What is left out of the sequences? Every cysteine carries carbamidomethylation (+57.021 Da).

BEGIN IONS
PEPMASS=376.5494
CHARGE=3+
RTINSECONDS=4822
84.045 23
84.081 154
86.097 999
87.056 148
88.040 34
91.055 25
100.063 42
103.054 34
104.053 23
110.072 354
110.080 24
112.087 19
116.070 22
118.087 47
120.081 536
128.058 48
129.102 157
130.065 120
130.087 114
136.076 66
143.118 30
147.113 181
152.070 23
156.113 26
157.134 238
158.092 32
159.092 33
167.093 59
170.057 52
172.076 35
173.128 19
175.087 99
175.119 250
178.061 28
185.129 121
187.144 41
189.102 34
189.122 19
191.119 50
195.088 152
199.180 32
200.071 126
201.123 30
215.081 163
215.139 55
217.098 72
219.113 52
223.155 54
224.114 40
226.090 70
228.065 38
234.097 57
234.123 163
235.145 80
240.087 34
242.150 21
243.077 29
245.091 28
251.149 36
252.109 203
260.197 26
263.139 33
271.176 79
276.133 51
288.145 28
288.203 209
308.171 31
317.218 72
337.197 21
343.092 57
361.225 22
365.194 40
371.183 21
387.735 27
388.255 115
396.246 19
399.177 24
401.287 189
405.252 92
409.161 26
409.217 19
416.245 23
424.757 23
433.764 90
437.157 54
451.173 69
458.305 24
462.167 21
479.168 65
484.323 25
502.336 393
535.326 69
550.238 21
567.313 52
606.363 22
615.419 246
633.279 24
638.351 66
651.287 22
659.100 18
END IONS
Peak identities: 86.097 [imm(L/I)], 120.081 [imm(F)], 502.336 [y4], 110.072 [imm(H)], 175.119 [y1], 615.419 [y5], 288.203 [y2], 252.109 [int GGH], 401.287 [y3], 234.123 [a2], 195.088 [int GH], 87.056 [a1], 405.252 [y7^2], 433.764 [y8^2], 271.176 [y2-NH3], 167.093 [int GH-CO], 215.139 [int IT], 223.155 [int HI-CO], 187.144 [int IT-CO], 365.194 [int GGHI], 251.149 [int HI], 158.092 [y1-NH3], 308.171 [int GHI], 245.091 [b2-NH3], 484.323 [y4-H2O], 399.177 [int FGGH], 424.757 [y8-H2O^2], 396.246 [y7-H2O^2], 409.217 [int GHIT], 112.087 [imm(R-NH3)]
Proposed peptide: NFGGHITLIR (high, 99%)
Modifications: none
Chemical formula: C51H82N16O13
Error: +1.5 ppm
Share of listed intensity explained: 55%
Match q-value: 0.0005
Protein: Fatty acid synthase (fasn-1, P91871)
Protein positions: 2549-2558
Observed mass: 1126.626 Da

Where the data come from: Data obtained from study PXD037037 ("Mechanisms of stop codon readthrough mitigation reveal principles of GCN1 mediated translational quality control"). Species listed for the study: Caenorhabditis elegans and Homo sapiens. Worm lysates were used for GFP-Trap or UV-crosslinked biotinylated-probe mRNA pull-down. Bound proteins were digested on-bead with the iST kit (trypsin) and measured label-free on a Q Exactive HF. Digestion enzyme: trypsin. Precursors were fragmented using HCD; instrument: Q Exactive HF.